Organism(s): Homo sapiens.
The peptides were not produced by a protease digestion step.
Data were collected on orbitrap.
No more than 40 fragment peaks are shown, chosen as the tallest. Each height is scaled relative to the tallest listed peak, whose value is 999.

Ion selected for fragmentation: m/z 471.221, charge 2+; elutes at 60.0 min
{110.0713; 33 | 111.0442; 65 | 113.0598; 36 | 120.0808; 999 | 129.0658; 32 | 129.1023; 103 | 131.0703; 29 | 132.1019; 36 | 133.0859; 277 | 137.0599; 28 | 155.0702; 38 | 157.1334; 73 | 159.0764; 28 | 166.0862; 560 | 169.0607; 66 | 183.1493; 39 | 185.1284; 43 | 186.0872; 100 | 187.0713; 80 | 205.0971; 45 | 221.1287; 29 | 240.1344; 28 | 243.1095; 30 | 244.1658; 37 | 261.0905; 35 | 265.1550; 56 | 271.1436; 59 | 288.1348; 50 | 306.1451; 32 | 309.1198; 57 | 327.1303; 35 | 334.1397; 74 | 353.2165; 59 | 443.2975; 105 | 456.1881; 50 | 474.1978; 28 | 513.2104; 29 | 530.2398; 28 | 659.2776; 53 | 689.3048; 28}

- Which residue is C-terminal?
  F = phenylalanine.

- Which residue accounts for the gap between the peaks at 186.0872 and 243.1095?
  A residue mass of 57.0215, that of glycine (G), matches the observed gap of 57.0223.

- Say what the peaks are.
  120.08 F immonium | 159.08 int. GT | 166.09 y1+ | 169.06 b2-NH3+ | 186.09 b2+ | 187.07 int. GE | 205.10 int. FG | 243.11 b3+ | 265.16 y2+ | 288.13 int. GTF-H2O | 306.15 int. GTF | 327.13 b4-NH3+ | 334.14 int. FGE | 474.20 b5-NH3+ | 530.24 b6-H2O+ | 659.28 b7-H2O+

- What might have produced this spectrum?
  GQGTFGEVF
Chance of being right: 0.98

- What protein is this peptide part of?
  Cyclin-dependent kinase 9 (CDK9, P50750), residues 26 to 34.

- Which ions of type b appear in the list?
  b2 and b3.